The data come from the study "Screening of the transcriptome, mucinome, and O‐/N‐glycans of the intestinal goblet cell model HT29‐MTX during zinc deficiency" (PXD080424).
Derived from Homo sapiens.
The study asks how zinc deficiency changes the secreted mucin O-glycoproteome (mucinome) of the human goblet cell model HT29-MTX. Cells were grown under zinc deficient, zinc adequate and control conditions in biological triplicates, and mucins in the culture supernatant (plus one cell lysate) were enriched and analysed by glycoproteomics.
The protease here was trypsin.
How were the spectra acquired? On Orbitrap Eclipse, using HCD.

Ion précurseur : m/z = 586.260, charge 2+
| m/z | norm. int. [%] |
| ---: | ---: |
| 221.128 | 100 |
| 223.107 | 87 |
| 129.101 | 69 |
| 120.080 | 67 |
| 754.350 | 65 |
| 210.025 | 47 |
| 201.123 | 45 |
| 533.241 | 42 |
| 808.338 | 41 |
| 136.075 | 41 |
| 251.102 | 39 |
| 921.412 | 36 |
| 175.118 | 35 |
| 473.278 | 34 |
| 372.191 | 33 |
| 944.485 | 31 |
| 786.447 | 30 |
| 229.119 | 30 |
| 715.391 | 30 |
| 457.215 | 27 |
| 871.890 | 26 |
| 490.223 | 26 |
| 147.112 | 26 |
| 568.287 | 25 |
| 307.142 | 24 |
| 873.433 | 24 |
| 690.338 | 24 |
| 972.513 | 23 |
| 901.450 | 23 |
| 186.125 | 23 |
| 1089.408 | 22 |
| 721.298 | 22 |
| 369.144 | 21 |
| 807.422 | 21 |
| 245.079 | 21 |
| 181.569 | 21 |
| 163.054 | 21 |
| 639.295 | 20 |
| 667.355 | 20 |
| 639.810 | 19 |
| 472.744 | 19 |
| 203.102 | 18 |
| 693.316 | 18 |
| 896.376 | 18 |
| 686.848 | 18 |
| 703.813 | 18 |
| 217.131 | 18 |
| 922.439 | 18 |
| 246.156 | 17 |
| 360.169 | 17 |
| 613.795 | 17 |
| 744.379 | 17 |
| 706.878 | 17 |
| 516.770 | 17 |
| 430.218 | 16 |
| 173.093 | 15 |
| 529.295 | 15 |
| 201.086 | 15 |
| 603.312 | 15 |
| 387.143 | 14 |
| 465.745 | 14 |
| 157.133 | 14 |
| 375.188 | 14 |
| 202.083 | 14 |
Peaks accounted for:
m/z 147.112: y1 +K
m/z 307.142: y2 +C[+57.0215]
m/z 533.241: y4 +PE
m/z 721.298: y6 +GM
m/z 808.338: y7 +S
m/z 921.412: y8 +L
m/z 251.102: b2 +SY
m/z 129.101: y1-H2O
m/z 490.223: b5-H2O
m/z 223.107: a2
m/z 136.075: imm Y
Peptide candidates:
1. SYLSGMPEC[+57.0215]K (very high, 99%)
PTMs: carbamidomethylation on C9 | Chemical formula: C49H78N12O17S2 | Calculated monoisotopic mass: 1170.5049 Da | Protein match: AP-2 complex subunit mu (AP2M1, Q96CW1) | Position in protein: 204-213 | Precursor neutral mass: 1170.505 Da | Residues whose order the peaks leave open: S1-Y2, G5-M6, P7-E8